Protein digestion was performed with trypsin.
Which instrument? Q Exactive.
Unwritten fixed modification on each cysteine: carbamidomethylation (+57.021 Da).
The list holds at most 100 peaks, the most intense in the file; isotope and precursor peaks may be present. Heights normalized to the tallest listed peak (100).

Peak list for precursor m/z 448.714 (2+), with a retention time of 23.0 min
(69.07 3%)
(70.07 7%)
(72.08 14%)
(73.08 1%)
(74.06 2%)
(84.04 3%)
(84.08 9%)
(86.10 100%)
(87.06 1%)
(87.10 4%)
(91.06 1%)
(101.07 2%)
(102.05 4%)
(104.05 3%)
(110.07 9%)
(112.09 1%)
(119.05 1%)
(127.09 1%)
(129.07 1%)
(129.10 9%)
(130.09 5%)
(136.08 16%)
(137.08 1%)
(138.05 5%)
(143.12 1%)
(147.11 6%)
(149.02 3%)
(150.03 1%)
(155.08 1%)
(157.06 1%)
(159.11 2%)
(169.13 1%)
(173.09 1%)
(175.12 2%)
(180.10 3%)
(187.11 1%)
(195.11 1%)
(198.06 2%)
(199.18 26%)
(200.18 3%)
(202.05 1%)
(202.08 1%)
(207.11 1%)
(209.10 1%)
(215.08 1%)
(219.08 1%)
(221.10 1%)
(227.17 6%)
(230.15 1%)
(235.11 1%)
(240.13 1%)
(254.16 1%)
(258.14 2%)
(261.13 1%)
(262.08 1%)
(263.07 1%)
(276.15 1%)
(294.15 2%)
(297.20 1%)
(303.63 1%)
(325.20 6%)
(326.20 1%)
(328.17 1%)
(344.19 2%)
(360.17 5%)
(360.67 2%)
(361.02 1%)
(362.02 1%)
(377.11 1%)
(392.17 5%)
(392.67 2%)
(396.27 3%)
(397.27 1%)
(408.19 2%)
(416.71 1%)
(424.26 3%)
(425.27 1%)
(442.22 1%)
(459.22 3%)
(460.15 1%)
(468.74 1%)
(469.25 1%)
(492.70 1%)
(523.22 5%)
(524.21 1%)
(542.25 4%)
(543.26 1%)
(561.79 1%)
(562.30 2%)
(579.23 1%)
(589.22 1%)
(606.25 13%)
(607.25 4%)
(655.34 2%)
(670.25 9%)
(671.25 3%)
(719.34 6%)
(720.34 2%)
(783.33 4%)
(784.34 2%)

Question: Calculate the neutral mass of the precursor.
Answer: Taking the proton mass 1.00728 off the m/z and then multiplying by 2 gives 895.413 Da.

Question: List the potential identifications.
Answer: ILM[Oxidation]DNM[Oxidation]K (prob. 0.99)

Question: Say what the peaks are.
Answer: 84.08 Imm-K-NH3, 86.10 Imm-L/I, 87.06 Imm-N, 87.10 Imm-L/I iso1, 104.05 Imm-M, 129.10 y1-H2O, 130.09 y1-NH3, 147.11 y1, 199.18 a2, 200.18 a2 iso1, 227.17 b2, 230.15 y2-CH4SO, 261.13 int(LM[Oxidation]), 262.08 int(NM[Oxidation]), 263.07 int(M[Oxidation]D), 294.15 y2, 344.19 y3-CH4SO, 360.17 y6-CH4SO 2+, 360.67 y6-CH4SO 2+ iso1, 377.11 int(M[Oxidation]DN), 392.17 y6 2+, 392.67 y6 2+ iso1, 408.19 y3, 416.71 p-CH4SO 2+, 459.22 y4-CH4SO, 523.22 y4, 524.21 y4 iso1, 606.25 y5-CH4SO, 607.25 y5-CH4SO iso1, 670.25 y5, 671.25 y5 iso1, 719.34 y6-CH4SO, 720.34 y6-CH4SO iso1, 783.33 y6, 784.34 y6 iso1

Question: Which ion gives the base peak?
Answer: Ion: Imm-L/I. m/z: 86.10. Corresponds to the immonium ion of leucine or isoleucine.

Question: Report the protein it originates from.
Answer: Anterior gradient 2 (AGR2, A0A671U4C8), residues 173 to 179.

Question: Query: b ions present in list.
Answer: b2.